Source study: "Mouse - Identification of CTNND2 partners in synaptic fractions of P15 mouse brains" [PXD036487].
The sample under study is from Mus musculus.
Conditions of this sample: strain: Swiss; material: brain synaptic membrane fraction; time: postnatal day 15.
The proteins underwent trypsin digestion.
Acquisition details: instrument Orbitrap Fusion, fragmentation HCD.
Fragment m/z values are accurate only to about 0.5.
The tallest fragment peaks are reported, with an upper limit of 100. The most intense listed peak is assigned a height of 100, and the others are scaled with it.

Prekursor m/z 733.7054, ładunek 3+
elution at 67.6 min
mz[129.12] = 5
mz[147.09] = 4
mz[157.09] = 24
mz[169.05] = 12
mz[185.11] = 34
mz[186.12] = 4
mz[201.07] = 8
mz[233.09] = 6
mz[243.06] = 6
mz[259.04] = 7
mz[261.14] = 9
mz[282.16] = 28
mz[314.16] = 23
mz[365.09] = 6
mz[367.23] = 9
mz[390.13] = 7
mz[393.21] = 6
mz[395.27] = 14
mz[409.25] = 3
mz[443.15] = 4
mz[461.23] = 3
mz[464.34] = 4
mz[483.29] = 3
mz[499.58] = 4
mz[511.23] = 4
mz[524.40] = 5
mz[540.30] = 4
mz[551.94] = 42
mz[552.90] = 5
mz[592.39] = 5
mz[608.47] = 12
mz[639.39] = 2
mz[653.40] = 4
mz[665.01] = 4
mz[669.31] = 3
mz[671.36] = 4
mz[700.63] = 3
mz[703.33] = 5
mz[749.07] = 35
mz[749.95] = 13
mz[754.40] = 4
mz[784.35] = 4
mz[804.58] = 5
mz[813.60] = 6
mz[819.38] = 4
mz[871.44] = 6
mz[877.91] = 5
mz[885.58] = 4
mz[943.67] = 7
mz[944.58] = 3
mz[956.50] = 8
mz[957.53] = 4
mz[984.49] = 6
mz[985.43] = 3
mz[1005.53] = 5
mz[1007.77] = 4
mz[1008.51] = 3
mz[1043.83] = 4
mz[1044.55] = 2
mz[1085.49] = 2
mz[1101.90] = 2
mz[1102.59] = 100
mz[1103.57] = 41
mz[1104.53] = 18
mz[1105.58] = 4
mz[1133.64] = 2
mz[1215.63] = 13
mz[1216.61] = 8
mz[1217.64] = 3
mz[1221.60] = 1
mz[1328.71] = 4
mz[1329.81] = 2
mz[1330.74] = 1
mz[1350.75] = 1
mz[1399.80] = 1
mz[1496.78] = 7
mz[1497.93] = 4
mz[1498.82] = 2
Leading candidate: LAEMEEPALLPGENIKDMAK
Match confidence: 99%
Also possible: n/a
Modifications: none
Chemical formula: C95H159N23O32S2
Precursor mass error: -0.9 ppm
Bond coverage: 14 of 19
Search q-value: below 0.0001
Protein: Phosphatidylinositol-3,5-bisphosphate 3-phosphatase MTMR2 (Mtmr2, Q9Z2D1)
Position in protein: 70-89
Order taken from the database: L1-A2, G12-E13, N14-I15, D17-A19
Assigned peaks: 1102.59 = y10 | 551.94 = y10^2 | 1103.57 = y10 M+1 | 749.07 = y14^2 | 185.11 = b2 | 157.09 = a2 | 314.16 = b3 | 1215.63 = y11 | 608.47 = y11^2 | 1216.61 = y11 M+1 | 201.07 = y2-NH3 | 956.50 = a9 | 1496.78 = y14 | 943.67 = y17^2 | 813.60 = y15^2 | 871.44 = b8 | 984.49 = b9 | 592.39 = y5 | 1005.53 = y9 | 703.33 = b6 | 877.91 = y16^2 | 129.12 = y1-H2O | 147.09 = y1 | 464.34 = y4 | 1497.93 = y14 M+1 | 819.38 = y7 | 1328.71 = y12 | 540.30 = b10-H2O^2 | 665.01 = y12^2 | 985.43 = b9 M+1 | 1085.49 = y10-NH3 | 1329.81 = y12 M+1 | 1399.80 = y13